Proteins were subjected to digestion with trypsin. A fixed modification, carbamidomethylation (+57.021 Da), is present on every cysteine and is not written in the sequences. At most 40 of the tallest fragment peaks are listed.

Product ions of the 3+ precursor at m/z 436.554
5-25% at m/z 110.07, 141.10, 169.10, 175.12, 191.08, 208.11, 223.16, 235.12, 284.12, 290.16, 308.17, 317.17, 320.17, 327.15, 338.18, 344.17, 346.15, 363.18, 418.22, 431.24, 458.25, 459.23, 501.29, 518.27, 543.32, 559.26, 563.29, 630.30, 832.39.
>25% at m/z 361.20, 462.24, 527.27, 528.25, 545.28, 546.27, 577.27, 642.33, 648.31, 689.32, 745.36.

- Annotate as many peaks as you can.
  y_1 +R = 175.12, y_2 +W = 361.20, y_3 +T = 462.24, y_4 +D = 577.27, y_5 +A = 648.31, y_6 +P = 745.36, y_7 +S = 832.39, b_3 +QPH = 363.18, b_5 +LS = 563.29, y_2-17 = 344.17, y_4-18 = 559.26, y_5-18 = 630.30, b_2-18 = 208.11, b_3-17 = 346.15, b_4-18 = 458.25, b_4-17 = 459.23, b_5-18 = 545.28, b_5-17 = 546.27, b_6-18 = 642.33, int PA-28 = 141.10, int PA = 169.10, int PH = 235.12, int PAD = 284.12, int HLS-18 = 320.17, int HLS = 338.18, H immonium = 110.07

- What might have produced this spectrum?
  #1 QPHLSPADTWR (very strong, 99%)

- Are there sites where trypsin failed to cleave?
  Zero.